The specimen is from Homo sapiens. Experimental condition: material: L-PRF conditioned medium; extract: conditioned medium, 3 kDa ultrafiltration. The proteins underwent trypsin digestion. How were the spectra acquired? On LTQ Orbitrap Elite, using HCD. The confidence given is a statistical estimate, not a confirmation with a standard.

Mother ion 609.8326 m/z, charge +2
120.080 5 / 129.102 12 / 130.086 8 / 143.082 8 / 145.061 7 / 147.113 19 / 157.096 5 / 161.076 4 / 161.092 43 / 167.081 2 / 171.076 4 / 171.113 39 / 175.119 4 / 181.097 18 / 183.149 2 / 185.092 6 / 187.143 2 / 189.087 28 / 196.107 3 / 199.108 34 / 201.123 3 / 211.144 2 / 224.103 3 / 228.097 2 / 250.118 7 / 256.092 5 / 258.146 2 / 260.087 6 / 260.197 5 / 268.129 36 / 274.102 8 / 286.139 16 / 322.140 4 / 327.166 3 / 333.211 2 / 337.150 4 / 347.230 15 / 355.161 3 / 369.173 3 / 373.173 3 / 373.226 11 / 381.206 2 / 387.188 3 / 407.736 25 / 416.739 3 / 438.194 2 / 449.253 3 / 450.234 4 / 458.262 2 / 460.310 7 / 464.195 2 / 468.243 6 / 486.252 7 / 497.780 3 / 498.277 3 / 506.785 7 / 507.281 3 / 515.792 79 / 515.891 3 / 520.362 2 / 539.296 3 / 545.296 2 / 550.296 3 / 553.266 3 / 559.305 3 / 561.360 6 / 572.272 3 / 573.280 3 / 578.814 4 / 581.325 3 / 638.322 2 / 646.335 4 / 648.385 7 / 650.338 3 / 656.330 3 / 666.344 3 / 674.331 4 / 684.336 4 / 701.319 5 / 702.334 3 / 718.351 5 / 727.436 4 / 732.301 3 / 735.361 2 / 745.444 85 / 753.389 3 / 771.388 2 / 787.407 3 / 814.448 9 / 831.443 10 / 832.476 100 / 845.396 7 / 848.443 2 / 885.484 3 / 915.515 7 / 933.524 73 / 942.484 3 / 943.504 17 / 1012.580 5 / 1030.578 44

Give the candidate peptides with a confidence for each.
TSPTSPSTLSLK, 0.99

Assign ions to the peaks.
  129.102 y1-H2O+
  130.086 y1-NH3+
  147.113 y1+
  157.096 internal SP-CO
  161.092 a2+
  167.081 internal SP-H2O
  171.076 b2-H2O+
  171.113 internal PT-CO
  181.097 internal PT-H2O
  185.092 internal SP
  189.087 b2+
  199.108 internal PT
  201.123 internal LS
  258.146 a3+
  260.197 y2+
  268.129 b3-H2O+
  286.139 b3+
  347.230 y3+
  369.173 b4-H2O+
  373.173 internal SPTS
  373.226 y7++
  387.188 b4+
  407.736 y8-H2O++
  416.739 y8++
  458.262 y9-H2O++
  460.310 y4+
  486.252 internal PSTLS
  506.785 y10-H2O++
  507.281 y10-NH3++
  515.792 y10++
  553.266 b6-H2O+
  559.305 y11++
  561.360 y5+
  648.385 y6+
  727.436 y7-H2O+
  745.444 y7+
  832.476 y8+
  915.515 y9-H2O+
  933.524 y9+
  1030.578 y10+

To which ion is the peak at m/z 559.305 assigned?
The ion observed at m/z 559.305 is y11++. It represents the last 11 residues (SPTSPSTLSLK), charge 2+.

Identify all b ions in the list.
b2, b3 and b4.